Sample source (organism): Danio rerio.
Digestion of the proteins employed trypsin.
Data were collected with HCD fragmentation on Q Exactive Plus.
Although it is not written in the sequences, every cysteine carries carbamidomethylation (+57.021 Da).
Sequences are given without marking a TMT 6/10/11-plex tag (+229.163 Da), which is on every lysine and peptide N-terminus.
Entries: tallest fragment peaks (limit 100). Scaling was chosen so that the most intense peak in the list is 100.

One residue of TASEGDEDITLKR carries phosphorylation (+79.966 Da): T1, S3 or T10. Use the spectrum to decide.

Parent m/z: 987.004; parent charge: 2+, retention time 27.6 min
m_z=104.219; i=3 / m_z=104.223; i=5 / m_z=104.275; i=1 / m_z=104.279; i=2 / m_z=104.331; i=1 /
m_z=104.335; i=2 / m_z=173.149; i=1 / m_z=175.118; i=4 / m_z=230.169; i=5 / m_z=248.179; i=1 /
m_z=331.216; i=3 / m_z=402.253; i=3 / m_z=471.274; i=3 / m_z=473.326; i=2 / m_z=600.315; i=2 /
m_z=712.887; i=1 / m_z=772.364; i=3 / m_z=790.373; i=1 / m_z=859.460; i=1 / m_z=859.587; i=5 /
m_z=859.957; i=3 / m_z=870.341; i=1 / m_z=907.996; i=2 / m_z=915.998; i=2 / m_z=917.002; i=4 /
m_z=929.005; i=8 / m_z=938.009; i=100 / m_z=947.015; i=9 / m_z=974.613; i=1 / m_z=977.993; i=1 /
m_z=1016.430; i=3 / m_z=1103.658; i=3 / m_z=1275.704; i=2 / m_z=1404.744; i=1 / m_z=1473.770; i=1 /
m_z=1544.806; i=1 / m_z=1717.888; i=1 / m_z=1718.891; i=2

TAS(ph)EGDEDITLKR, with S3 as the site. b1 at 331.216 and b2 at 402.253 can be explained by S3 but not by T1. y5 at 859.587, y7 at 1103.658 and y9 at 1275.704 can be explained by S3 but not by T10.

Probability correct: 99%
Peak annotations: 175.118 is y1 | 859.587 is y5 | 974.613 is y6 | 1103.658 is y7 | 1275.704 is y9 | 1404.744 is y10 | 331.216 is b1 | 402.253 is b2 | 870.341 is b6 | 1473.770 is y11-98 | 1544.806 is y12-98 | 471.274 is b3-98 | 600.315 is b4-98 | 772.364 is b6-98 | 1016.430 is b8-98 | 938.009 is prec-98^2 | 977.993 is prec-18^2 | 230.169 is intact tag